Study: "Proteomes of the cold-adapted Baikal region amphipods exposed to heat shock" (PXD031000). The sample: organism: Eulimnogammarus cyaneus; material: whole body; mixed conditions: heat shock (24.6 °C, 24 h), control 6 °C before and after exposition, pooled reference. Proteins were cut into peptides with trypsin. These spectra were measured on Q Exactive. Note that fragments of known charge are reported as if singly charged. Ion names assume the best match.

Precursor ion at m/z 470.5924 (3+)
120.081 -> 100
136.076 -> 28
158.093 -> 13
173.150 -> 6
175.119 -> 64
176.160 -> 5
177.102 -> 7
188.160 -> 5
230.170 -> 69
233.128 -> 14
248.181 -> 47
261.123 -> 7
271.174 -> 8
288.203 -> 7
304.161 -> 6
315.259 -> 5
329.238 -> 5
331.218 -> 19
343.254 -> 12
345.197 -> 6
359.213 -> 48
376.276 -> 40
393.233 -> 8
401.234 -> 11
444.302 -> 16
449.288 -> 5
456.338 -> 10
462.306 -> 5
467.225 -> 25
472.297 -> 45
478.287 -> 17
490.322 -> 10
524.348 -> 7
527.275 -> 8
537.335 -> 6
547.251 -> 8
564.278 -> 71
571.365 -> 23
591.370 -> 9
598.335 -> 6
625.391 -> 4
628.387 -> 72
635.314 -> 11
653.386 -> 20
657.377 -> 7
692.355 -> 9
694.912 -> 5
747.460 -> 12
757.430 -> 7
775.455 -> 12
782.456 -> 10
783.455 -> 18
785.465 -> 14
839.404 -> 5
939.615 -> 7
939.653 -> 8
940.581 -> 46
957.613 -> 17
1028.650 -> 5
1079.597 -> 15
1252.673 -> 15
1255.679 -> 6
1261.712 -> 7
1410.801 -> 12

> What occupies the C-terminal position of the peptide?
Arginine, written R.

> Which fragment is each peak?
175.119 [y1 +R], 304.161 [y2 +E], 467.225 [y3 +Y], 564.278 [y4 +P], 635.314 [y5 +A], 839.404 [y7 +GF], 359.213 [b1 +[+229.1629]-E], 472.297 [b2 +I], 571.365 [b3 +V], 628.387 [b4 +G], 775.455 [b5 +F], 158.093 [y1-NH3], 547.251 [y4-NH3], 331.218 [a1], 444.302 [a2], 747.460 [a5], 233.128 [internal PY-CO], 261.123 [internal PY], 120.081 [imm F], 136.076 [imm Y], 230.170 [cleaved tag]

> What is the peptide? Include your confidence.
[+229.1629]-EIVGFAPYER - 0.99

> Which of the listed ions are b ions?
b1, b2, b3, b4 and b5.

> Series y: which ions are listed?
y1, y2, y3, y4, y5 and y7.

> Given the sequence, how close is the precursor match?
The theoretical m/z is 470.5924, which gives an error of 0.0 ppm.